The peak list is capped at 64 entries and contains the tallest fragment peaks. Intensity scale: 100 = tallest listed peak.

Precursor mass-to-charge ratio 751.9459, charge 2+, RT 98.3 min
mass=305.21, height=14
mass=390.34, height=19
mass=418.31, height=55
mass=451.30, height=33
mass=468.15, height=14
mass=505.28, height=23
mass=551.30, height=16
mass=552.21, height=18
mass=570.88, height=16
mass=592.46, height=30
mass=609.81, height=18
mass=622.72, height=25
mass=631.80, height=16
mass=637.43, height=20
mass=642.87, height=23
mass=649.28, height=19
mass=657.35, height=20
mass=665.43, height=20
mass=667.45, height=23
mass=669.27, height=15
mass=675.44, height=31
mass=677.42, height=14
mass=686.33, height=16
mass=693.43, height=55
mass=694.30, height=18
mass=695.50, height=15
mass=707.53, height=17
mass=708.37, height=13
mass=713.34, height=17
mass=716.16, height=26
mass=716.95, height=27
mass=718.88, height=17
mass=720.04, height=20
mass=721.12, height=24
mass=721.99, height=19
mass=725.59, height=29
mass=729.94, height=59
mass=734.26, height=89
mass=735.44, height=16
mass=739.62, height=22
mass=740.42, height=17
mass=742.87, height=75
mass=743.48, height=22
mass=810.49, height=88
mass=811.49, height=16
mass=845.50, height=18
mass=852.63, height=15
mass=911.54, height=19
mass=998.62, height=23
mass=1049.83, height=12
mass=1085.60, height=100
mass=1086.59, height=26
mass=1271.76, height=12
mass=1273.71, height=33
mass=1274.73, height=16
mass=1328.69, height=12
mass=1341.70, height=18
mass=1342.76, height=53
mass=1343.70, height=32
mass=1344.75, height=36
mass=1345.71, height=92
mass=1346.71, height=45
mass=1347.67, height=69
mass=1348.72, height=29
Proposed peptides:
1. (tmtpro)-LSSTPPLSALGR - almost certain, 99%
Chemical formula: C60[13C]7H116N16[15N]2O20
Precursor mass error: -1.1 ppm
Bond coverage: 7 of 11
Protein match: Integrator complex subunit 1 (INTS1, Q8N201)
Location: 80-91
Protein's organism: Homo sapiens
Neutral mass: 1501.877 Da
Residues the ladder does not order: P6-L10
Assignments: 1085.60 is y_11; 810.49 is y_8; 742.87 is parent-H2O²⁺; 693.43 is b_4; 418.31 is b_1; 675.44 is b_4-H2O; 592.46 is b_3; 1086.59 is y_11 isotope; 505.28 is b_2; 998.62 is y_10; 665.43 is a_4; 911.54 is y_9; 390.34 is a_1; 694.30 is b_4 isotope; 713.34 is y_7; 811.49 is y_8 isotope; 1328.69 is b_11; 1271.76 is b_10

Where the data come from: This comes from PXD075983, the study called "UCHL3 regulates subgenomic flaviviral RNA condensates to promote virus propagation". Taxonomy: Homo sapiens. Conditions of this sample: strain: HEK293; material: streptavidin pulldown of cell lysate; extract: biotinylated proteins (BASU proximity labelling, streptavidin enrichment); mixed conditions: ZIKV sfRNA-BoxB or control RNA motif, Zika virus or mock infection. The digesting enzyme was trypsin. Mass spectrometer: Q Exactive HF. Fragmentation method: CID. Low-resolution MS/MS; allow 0.5 m/z on fragment masses.